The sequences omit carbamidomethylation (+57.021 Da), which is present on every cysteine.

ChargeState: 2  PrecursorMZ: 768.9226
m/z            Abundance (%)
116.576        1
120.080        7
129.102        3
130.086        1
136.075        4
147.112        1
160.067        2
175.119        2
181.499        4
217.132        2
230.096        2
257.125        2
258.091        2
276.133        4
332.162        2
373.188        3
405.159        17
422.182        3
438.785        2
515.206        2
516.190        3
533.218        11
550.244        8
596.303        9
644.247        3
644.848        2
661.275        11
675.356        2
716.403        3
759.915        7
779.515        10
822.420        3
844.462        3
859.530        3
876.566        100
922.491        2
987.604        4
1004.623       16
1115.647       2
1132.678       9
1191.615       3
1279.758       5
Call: CPFQQPPPLILAR 0.99
Chemical formula: C71H113N19O17S
Monoisotopic mass: 1535.8283 Da
Mass error: +1.6 ppm
Share of listed intensity explained: 79%
Cleavages seen: 6 of 12
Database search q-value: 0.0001
Source protein: Uncharacterized protein (KIW84_015404, A0A9D5BQ75)
Taxon: Pisum sativum
Neutral mass: 1535.831 Da
Order not fixed by the main ion series: C1-P2, P7-A12
Peak identities: y1 175.119, y7 779.515, y8 876.566, y8^2+ 438.785, y9 1004.623, y10 1132.678, y11 1279.758, b2 258.091, b3 405.159, b4 533.218, b5 661.275, y8-NH3 859.530, y9-NH3 987.604, y10-NH3 1115.647, b4-H2O 515.206, b4-NH3 516.190, b5-NH3 644.247, a2 230.096, precursor-H2O^2+ 759.915, int. QQ 257.125, int. FQ 276.133, int. PFQ 373.188, F immonium 120.080

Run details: Species: Lathyrus oleraceus. For digestion, trypsin was used. The experiment used Orbitrap Eclipse as its mass spectrometer.